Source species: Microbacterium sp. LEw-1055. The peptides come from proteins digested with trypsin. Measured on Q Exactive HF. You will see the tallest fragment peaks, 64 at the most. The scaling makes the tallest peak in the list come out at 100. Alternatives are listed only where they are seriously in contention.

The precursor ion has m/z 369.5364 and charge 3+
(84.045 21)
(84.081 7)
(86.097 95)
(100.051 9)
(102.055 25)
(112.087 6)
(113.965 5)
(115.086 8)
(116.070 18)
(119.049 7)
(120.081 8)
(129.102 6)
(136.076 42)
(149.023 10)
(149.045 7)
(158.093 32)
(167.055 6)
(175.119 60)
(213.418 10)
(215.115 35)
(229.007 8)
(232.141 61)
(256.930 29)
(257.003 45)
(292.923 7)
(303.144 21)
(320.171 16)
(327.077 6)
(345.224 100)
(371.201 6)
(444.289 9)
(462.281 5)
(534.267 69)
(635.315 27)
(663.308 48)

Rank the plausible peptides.
YRVDEVIGR [confident, 99%]

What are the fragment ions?
ion	m/z
imm. E-H2O	84.045
imm. L/I	86.097
imm. E	102.055
imm. R-NH3	112.087
imm. Y	136.076
y1-NH3	158.093
y1	175.119
y2-NH3	215.115
y2	232.141
b2-NH3	303.144
b2	320.171
y3	345.224
internal RVD	371.201
y4	444.289
b4	534.267
a5	635.315
b5	663.308

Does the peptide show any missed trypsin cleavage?
The chain stayed uncut after R2, which makes 1.

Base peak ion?
The ion y3 gives the peak at m/z 345.224; it corresponds to the last 3 residues (IGR), charge 1+.